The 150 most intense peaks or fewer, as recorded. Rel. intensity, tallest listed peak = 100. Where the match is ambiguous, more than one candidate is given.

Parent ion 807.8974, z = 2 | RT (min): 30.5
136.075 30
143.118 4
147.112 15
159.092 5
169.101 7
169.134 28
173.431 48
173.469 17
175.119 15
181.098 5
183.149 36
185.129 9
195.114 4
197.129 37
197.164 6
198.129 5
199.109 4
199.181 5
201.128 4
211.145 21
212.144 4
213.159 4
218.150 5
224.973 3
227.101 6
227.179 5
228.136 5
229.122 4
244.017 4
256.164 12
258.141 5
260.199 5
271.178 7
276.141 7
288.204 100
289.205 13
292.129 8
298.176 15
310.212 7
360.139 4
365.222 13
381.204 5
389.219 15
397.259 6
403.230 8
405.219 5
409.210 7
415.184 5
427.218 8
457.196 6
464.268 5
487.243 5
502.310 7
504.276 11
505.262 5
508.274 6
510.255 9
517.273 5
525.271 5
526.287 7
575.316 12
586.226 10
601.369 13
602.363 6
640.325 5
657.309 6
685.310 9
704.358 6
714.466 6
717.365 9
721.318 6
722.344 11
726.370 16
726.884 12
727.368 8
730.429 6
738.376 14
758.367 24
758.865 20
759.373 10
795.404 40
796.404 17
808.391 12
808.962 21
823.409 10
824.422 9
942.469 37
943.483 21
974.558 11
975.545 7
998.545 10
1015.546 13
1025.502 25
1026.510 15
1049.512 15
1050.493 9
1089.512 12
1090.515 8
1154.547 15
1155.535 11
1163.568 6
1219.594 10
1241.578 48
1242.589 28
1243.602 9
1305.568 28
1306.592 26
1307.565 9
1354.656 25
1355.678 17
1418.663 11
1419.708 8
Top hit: VPLSEM[+15.9949]FGYATDLR - 99%
PTMs: oxidation on M6; Formula: C72H111N17O23S; Calculated mass: 1613.7759 Da; Error: +2.7 ppm; Explained intensity: 50%; Bond coverage: 12 of 13; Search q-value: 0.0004; Source protein: Elongation factor G (fusA, Q8R602); Protein positions: 647-660; Stretches of unproven order: S4-E5
Peak identities:
175.119  y1
288.204  y2
403.230  y3
504.276  y4
575.316  y5
738.376  y6
795.404  y7
942.469  y8
1089.512  y9
1305.568  y11
1418.663  y12
758.367  y13++
197.129  b2
310.212  b3
526.287  b5
271.178  y2-NH3
487.243  y4-NH3
1025.502  y9-CH4SO
1154.547  y10-CH4SO
1241.578  y11-CH4SO
1354.656  y12-CH4SO
508.274  b5-H2O
169.134  a2
292.129  int. GYA
298.176  int. PLS
427.218  int. PLSE
721.318  int. PLSEM[+15.9949]F
136.075  imm Y
289.205  y2 isotope
758.865  y13++ isotope
759.373  y13++ 2nd isotope
796.404  y7 isotope
1026.510  y9-CH4SO isotope
1090.515  y9 isotope
1242.589  y11-CH4SO isotope
1243.602  y11-CH4SO 2nd isotope

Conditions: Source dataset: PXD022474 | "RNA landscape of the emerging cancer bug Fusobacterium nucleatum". Species sampled: Fusobacterium nucleatum subsp. nucleatum ATCC 23726. Sample details: strain: ATCC 23726. The digesting enzyme was trypsin. Instrument: Orbitrap Fusion; fragmentation: HCD.